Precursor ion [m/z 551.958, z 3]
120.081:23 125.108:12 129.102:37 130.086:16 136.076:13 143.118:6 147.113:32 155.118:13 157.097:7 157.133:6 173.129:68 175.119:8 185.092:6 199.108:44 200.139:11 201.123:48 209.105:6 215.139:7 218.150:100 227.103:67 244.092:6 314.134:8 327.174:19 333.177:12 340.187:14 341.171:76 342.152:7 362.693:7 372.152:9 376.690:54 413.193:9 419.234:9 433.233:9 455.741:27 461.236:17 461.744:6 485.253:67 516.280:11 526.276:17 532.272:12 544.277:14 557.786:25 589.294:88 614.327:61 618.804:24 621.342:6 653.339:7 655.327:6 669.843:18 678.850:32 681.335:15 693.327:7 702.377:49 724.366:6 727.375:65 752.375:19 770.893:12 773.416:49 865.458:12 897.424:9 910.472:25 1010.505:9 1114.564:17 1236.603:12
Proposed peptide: LSPEIGFHAIGAGADAK 99%
Calculated mass: 1652.8522 Da | Cleavages seen: 14 of 16 | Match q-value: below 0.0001 | Protein match: Glycosyl transferase family 36 (EHO51_07350, A0A3G8M6X2) | Residues: 928-944 | Observed mass: 1652.852 Da
Assigned peaks:
147.11 → y1+ +K
218.15 → y2+ +A
333.18 → y3+ +D
461.24 → y5+ +GA
532.27 → y6+ +A
589.29 → y7+ +G
702.38 → y8+ +I
773.42 → y9+ +A
910.47 → y10+ +H
455.74 → y10++
1114.56 → y12+ +GF
557.79 → y12++
614.33 → y13++ +I
678.85 → y14++ +E
727.38 → y15++ +P
485.25 → y15+++
770.89 → y16++ +S
201.12 → b2+ +LS
129.10 → y1-H2O+
130.09 → y1-NH3+
200.14 → y2-H2O+
669.84 → y14-H2O++
173.13 → a2+
157.10 → int(SP-CO)
185.09 → int(SP)
199.11 → int(PE-CO)
209.11 → int(HA)
227.10 → int(PE)
244.09 → int(GAD)
314.13 → int(SPE)
340.19 → int(PEI)
413.19 → int(GFHA)
544.28 → int(PEIGF)
681.34 → int(PEIGFH)
120.08 → Imm-F

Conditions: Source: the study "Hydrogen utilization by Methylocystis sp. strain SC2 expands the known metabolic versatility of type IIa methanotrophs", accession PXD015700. The sample analysed here came from Methylocystis hydrogenophila. Conditions of this sample: strain: SC2; material: cells. Digestion was done with trypsin. Measurements were performed with Q Exactive as the instrument.